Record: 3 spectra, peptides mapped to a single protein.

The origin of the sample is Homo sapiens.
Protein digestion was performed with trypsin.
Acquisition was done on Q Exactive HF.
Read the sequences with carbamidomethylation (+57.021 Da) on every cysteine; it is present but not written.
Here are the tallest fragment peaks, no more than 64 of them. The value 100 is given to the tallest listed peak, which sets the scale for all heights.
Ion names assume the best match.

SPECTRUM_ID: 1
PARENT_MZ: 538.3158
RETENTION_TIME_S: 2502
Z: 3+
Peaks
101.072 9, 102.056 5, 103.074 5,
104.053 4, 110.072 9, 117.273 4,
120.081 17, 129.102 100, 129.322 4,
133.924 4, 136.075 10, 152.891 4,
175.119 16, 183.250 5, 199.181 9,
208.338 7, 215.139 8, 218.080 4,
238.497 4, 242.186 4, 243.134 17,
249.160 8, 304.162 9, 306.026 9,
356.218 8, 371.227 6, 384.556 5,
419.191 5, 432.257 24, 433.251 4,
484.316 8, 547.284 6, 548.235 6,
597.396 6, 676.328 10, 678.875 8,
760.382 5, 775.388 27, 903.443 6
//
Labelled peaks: 432.26 y3 +ERK | 547.28 y4 +D | 676.33 y5 +E | 775.39 y6 +V | 903.44 y7 +Q | 242.19 b2 +LK | 371.23 b3 +E | 484.32 b4 +I | 597.40 b5 +L | 129.10 y1-H2O | 356.22 internal EIL | 101.07 imm. Q | 102.06 imm. E
Matches:
* LKEILLQVEDERK (firm, 99%)

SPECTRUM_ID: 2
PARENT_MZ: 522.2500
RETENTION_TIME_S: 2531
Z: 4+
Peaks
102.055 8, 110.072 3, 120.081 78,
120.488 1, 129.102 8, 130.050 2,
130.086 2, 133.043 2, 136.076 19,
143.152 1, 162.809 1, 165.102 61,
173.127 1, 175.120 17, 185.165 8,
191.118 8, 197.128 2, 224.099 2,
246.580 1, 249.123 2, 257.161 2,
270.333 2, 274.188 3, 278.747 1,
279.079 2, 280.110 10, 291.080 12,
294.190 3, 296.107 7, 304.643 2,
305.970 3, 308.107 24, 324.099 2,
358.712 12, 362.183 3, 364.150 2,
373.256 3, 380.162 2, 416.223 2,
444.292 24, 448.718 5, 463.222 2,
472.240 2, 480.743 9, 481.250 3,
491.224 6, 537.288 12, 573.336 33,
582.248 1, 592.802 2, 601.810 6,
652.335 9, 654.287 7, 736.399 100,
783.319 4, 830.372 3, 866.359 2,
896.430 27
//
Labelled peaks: 175.12 y1 +R | 294.19 y4^2 +RKQ | 358.71 y5^2 +E | 416.22 y6^2 +D | 480.74 y7^2 +E | 537.29 y8^2 +L | 601.81 y9^2 +E | 652.34 y10^2 +T | 362.18 b3 +(-17.03)-QLH | 491.22 b4 +E | 654.29 b5 +Y | 592.80 y9-H2O^2 | 866.36 b7-H2O | 197.13 a2 | 102.06 imm. E | 110.07 imm. H | 136.08 imm. Y
Matches:
* (-17.03)-QLHEYETELEDERKQR (firm, 99%)

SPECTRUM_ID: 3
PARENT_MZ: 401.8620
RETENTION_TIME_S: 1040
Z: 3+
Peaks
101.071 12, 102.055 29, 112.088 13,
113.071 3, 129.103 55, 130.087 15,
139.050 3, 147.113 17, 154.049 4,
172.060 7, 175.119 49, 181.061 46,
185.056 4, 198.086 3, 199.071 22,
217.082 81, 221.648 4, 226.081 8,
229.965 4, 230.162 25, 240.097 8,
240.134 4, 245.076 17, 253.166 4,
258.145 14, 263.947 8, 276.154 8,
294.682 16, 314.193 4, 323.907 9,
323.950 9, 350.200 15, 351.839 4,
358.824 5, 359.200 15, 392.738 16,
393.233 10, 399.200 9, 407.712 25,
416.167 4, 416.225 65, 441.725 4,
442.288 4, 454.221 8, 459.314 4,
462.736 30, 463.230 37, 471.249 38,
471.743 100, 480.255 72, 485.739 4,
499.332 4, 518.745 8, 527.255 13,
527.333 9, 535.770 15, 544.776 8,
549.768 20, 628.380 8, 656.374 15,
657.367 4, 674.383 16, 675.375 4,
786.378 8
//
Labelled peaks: 175.12 y1 +R | 459.31 y3 +KR | 230.16 y3^2 | 294.68 y4^2 +E | 359.20 y5^2 +E | 416.23 y6^2 +N | 480.26 y7^2 +Q | 544.78 y8^2 +E | 245.08 b2 +DE | 314.19 y2-NH3 | 442.29 y3-NH3 | 221.65 y3-NH3^2 | 350.20 y5-H2O^2 | 407.71 y6-NH3^2 | 471.25 y7-H2O^2 | 471.74 y7-NH3^2 | 535.77 y8-H2O^2 | 217.08 a2 | 240.13 internal EK-H2O | 258.15 internal EK | 101.07 imm. Q | 102.06 imm. E | 112.09 imm. R-NH3
Matches:
* DEQNEEKRR (firm, 99%)

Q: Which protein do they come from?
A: Myosin-11 (MYH11, P35749).